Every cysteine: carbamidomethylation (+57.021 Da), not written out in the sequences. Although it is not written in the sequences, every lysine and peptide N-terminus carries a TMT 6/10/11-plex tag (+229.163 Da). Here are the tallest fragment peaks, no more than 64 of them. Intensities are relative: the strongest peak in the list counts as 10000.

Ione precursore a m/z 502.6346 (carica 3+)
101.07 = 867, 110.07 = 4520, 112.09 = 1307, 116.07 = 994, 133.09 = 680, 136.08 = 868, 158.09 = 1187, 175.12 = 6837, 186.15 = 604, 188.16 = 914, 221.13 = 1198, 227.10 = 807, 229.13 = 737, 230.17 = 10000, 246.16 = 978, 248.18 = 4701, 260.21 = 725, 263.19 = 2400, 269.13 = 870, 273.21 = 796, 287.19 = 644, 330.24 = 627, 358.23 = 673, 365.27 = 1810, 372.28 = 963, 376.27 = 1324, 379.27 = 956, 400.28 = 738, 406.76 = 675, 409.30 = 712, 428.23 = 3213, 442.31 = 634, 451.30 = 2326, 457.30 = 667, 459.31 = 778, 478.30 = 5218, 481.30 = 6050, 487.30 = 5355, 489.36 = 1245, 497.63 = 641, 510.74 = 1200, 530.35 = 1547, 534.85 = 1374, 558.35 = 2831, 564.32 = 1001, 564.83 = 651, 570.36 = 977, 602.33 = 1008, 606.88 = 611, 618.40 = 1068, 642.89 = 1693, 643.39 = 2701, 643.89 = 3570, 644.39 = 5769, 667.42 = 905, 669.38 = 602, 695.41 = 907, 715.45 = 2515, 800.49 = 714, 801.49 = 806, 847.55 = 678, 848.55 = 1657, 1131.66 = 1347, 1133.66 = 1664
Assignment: GLKM(ox)DLAQR (very strong)
Mods: oxidation on M4
Molecular formula: C59[13C]8H118N16[15N]2O18S
Calculated mass: 1504.8801 Da
Bond coverage: 6 of 8
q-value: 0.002
Observed mass: 1504.882 Da
Explained peaks:
- 175.12: y1
- 487.30: y4
- 602.33: y5
- 287.19: b1
- 400.28: b2
- 379.27: b3²⁺
- 158.09: y1-NH3
- 372.28: a2
- 101.07: imm(Q)
- 112.09: imm(R-NH3)
- 230.17: cleaved tag

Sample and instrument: The sample material stems from Mus musculus. The sample: strain: C3H/10T1/2; material: cell lysate; extract: 4xS1m aptamer RNA pulldown, RNase A eluate. The proteins were cleaved with trypsin. Mass spectrometer LTQ Orbitrap Elite, fragmentation HCD.